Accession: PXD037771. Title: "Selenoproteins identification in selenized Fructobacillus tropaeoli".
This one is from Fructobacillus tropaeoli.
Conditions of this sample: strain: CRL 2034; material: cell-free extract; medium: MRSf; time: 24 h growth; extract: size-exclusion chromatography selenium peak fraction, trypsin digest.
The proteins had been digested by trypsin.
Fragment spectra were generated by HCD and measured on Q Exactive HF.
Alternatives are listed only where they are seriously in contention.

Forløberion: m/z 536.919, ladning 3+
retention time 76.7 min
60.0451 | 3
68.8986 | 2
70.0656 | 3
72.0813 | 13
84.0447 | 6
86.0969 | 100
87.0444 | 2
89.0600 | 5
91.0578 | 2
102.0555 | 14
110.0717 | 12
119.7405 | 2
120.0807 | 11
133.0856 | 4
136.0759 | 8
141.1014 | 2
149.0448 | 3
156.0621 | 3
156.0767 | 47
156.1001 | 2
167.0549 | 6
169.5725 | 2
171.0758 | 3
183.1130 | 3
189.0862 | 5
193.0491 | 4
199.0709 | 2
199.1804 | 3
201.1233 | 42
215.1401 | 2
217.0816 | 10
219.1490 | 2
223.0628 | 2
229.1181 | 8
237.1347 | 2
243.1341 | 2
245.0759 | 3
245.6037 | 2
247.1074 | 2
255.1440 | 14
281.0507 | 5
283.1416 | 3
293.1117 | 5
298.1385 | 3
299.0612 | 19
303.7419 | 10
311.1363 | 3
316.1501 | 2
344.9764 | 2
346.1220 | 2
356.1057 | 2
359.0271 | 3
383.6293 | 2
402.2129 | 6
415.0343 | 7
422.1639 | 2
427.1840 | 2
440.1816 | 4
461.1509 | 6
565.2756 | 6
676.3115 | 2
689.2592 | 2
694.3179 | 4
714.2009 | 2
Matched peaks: 86.0969 imm(L/I) | 156.0767 y1 | 201.1233 a2 | 102.0555 imm(E) | 255.1440 y2 | 72.0813 imm(V) | 110.0717 imm(H) | 120.0807 imm(F) | 217.0816 int(SE) | 229.1181 b2 | 136.0759 imm(Y) | 461.1509 int(SEED) | 84.0447 imm(E-H2O) | 565.2756 y4 | 402.2129 y3 | 189.0862 int(SE-CO) | 293.1117 int(EY) | 694.3179 y5 | 440.1816 int(EYF) | 298.1385 b3-H2O | 60.0451 imm(S) | 311.1363 int(YF) | 245.0759 int(ED) | 283.1416 y4++ | 676.3115 y5-H2O | 427.1840 b4-H2O | 346.1220 int(SEE) | 237.1347 y2-H2O | 215.1401 int(LE-CO) | 199.0709 int(SE-H2O) | 689.2592 b6 | 316.1501 b3 | 243.1341 int(LE)
Assignment: DLSEEDLLEYFVH (confident)
Modifications: none
Matched intensity: 76%
Backbone bonds with an ion: 8 of 12
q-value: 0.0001
Observed mass: 1607.735 Da